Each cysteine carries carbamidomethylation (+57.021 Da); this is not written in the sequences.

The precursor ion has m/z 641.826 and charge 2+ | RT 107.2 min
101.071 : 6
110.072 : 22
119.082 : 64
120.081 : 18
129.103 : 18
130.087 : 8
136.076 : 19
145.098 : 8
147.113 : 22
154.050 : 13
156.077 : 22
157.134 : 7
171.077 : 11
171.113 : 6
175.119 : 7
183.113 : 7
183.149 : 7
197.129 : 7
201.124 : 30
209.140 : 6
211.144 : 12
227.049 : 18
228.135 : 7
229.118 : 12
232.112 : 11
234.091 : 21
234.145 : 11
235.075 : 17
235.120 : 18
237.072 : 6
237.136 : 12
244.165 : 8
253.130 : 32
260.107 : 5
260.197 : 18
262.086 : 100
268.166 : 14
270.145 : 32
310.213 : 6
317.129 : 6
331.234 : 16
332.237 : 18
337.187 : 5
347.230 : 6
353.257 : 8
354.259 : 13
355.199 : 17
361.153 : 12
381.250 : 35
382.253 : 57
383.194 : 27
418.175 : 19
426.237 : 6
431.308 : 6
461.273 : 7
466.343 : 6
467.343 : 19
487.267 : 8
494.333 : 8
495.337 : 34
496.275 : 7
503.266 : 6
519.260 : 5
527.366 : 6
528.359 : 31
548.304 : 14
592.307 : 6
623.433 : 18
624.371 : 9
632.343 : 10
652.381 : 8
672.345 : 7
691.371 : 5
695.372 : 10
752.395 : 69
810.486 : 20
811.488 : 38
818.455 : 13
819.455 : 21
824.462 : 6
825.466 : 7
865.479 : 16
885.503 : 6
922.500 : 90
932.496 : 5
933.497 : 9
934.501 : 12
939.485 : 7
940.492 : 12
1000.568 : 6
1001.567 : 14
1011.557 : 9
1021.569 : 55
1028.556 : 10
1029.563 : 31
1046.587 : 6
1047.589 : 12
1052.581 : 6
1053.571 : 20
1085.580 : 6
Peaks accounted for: 147.113 is y1 +K | 234.145 is y2 +S | 347.230 is y3 +L | 461.273 is y4 +N | 548.304 is y5 +S | 695.372 is y6 +F | 752.395 is y7 +G | 865.479 is y8 +I | 922.500 is y9 +G | 1021.569 is y10 +V | 262.086 is b2 +TC | 361.153 is b3 +V | 418.175 is b4 +G | 129.103 is y1-H2O | 130.087 is y1-NH3 | 234.091 is a2 | 228.135 is int(GIG) | 317.129 is int(CVG) | 120.081 is immonium F
Candidate: TCVGIGFSNLSK, very high, 99%
Bond coverage: 10 of 11
Neutral mass: 1281.637 Da
Termini: one end was not made by the enzyme

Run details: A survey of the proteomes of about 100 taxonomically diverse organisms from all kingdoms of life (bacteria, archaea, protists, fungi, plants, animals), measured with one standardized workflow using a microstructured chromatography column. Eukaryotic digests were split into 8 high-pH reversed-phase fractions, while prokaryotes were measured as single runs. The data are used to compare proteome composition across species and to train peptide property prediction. Experimental condition: organism: Gallus gallus; fraction: high-pH fraction 7. Digested with trypsin. MS/MS on Q Exactive, fragmentation by HCD.